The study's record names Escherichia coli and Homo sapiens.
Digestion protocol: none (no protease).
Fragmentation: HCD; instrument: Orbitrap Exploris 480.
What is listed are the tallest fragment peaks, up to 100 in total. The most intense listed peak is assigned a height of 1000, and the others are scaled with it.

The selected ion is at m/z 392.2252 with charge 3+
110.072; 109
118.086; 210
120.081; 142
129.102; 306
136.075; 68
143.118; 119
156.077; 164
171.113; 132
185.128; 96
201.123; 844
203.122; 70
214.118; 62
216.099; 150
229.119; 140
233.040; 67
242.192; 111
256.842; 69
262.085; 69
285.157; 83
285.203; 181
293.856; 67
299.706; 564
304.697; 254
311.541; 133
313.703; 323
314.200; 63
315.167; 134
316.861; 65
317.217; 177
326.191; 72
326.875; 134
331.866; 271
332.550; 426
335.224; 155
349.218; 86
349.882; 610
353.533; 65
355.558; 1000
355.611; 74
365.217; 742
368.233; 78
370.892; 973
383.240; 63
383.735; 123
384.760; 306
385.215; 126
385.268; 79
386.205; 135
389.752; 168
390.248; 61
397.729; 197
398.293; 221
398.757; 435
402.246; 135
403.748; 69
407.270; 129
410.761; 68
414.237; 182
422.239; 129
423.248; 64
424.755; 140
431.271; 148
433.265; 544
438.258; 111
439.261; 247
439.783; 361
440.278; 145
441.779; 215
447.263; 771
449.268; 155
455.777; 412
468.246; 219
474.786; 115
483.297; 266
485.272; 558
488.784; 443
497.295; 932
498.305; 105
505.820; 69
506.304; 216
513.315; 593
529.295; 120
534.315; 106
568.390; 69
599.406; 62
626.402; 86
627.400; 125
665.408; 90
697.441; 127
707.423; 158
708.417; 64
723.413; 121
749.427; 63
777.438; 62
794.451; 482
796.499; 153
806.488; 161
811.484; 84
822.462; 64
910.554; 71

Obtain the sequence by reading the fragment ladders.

The precursor is at m/z 392.2252, its charge is 3+, and its neutral mass is 1173.654 Da.

b fragments, read from the N-terminus, starting with one proton (1.007):
b2 229.119: +228.112 = a gap, perhaps D + L/I, or E + V, or M + P
b3 385.215: +156.096 = R
b4 513.315: +128.100 = K
b5 626.402: +113.087 = L/I
b6 697.441: +71.039 = A
b7 796.499: +99.058 = V
b8 910.554: +114.055 = N
What remains between the final b ion and the whole peptide (MH+, less water)? 246.10 = a gap, perhaps M(+15.99) + V

What the steps support is [228.112]RKLAVN[246.10]; they leave the rest open. L = Leu or Ile.

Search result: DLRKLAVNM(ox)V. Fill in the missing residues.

- DL: calculated 228.111, observed 228.112
- M(ox)V: calculated 246.104, observed 246.10
Whole peptide: calculated 1173.654 Da, measured 1173.654.

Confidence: 99%
Assignments: y1 (118.086), a2 (201.123), b2 (229.119), int. AVN (285.157), b5-H2O 2+ (304.697), b5 2+ (313.703), y3-CH4SO (315.167), b6 2+ (349.218), precursor-CH4SO 3+ (370.892), b3 (385.215), b7-H2O 2+ (389.752), b7-NH3 2+ (390.248), b7 2+ (398.757), y4-CH4SO (414.237), b8-NH3 2+ (447.263), b8 2+ (455.777), y5-CH4SO (485.272), b4 (513.315), b9 2+ (529.295), b5 (626.402), b6 (697.441), b7 (796.499), b8 (910.554)